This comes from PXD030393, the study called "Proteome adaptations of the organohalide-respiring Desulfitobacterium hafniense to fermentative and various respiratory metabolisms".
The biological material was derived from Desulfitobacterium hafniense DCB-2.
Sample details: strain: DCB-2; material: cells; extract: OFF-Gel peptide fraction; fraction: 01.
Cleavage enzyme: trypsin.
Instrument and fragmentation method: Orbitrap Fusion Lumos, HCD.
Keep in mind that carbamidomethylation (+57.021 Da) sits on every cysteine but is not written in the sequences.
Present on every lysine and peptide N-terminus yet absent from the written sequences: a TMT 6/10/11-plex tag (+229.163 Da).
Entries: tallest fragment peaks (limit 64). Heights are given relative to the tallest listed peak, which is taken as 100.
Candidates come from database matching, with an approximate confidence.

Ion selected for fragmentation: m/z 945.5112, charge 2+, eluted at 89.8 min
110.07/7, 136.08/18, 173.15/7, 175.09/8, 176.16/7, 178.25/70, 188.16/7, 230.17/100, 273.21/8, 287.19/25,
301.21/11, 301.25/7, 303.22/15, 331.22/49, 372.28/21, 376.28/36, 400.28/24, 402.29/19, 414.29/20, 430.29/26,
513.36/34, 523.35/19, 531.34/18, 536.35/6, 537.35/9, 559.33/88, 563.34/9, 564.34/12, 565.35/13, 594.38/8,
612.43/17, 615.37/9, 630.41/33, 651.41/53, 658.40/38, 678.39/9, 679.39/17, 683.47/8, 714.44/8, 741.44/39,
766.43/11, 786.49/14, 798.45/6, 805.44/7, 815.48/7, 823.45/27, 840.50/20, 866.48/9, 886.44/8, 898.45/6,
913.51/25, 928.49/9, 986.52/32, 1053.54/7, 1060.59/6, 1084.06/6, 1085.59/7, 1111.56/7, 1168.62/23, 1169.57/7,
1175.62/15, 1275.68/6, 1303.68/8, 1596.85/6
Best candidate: TVEVM[+15.9949]VYGDGAFK
Estimated confidence: 99%
Mods: oxidation on M5
Error: +3.6 ppm
Explained intensity: 61%
Bonds covered: 12 of 12
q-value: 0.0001
Taxon: Desulfitobacterium hafniense
Peaks accounted for: 230.17 cleaved tag, 559.33 b3, 651.41 y4, 331.22 b1, 741.44 b5-CH4SO, 658.40 b4, 376.28 y1, 630.41 a4, 986.52 y7, 823.45 y6, 430.29 b2, 913.51 precursor-CH4SO²⁺, 1168.62 y9-CH4SO, 840.50 b6-CH4SO, 523.35 y2, 402.29 a2, 136.08 immonium Y, 531.34 a3, 303.22 a1, 1175.62 b9-CH4SO, 766.43 y5, 1303.68 b11-CH4SO, 594.38 y3, 1085.59 y8, 805.44 b5, 1060.59 b8-CH4SO